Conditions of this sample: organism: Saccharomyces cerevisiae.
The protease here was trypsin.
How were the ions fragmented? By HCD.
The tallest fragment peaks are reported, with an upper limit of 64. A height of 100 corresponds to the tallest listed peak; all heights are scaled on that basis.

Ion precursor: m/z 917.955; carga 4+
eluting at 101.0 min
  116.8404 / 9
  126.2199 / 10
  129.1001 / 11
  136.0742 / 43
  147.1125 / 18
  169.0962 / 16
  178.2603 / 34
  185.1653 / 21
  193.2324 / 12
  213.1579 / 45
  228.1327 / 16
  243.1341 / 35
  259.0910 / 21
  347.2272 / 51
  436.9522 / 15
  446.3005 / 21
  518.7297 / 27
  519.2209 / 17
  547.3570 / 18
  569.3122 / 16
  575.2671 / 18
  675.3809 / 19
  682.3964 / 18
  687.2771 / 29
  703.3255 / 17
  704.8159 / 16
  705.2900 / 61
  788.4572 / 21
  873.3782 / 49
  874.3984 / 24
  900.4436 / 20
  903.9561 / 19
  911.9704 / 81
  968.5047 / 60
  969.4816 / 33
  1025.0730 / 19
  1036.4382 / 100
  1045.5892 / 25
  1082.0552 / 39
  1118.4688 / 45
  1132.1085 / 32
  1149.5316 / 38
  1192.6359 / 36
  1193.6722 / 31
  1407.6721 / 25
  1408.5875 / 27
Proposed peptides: {"TYHSSEPAYIEEVNLIGDESNKFQELQTVSIK": 0.90}
Elemental formula: C162H250N40O57
Calculated mass: 3667.7894 Da
Bond coverage: 12 of 31
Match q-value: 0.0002
Order not fixed by the main ion series: T1-E6, P7-A8, E11-V13, N14-L15, G17-K22, Q24-T28, S30-I31
Ion assignments: imm(Y) at 136.07, y1 at 147.11, int PA at 169.10, int NL at 228.13, int IE at 243.13, int EE at 259.09, y3 at 347.23, y4 at 446.30, b9²⁺ at 518.73, b10²⁺ at 575.27, b6-H2O at 687.28, b6 at 705.29, b8 at 873.38, y16²⁺ at 911.97, y17²⁺ at 968.50, b9 at 1036.44, y9 at 1045.59, y19²⁺ at 1082.06, b10 at 1149.53, y10 at 1192.64